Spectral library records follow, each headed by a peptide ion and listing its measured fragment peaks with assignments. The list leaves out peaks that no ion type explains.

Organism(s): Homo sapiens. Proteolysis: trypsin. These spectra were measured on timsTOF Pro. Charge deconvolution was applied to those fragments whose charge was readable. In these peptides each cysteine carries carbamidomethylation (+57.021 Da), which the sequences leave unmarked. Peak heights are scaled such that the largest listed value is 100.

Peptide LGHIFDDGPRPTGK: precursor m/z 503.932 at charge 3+
1339.68 = 100 y12;
1202.62 = 56 y11;
1091.54 = 1 b10-17;
1089.53 = 53 y10;
942.47 = 31 y9;
925.44 = 6 y9-17;
827.44 = 17 y8;
798.37 = 2 b7;
712.40 = 35 y7;
698.85 = 10 y13(2+);
695.39 = 6 y7-17;
682.34 = 9 b13(2+);
541.31 = 14 y5-17;
509.28 = 9 internal PRPTG;
497.94 = 7 prec-18(3+);
471.74 = 10 y9(2+);
414.22 = 23 y8(2+);
402.24 = 6 y4;
308.17 = 31 b3
Chance of being right: 0.99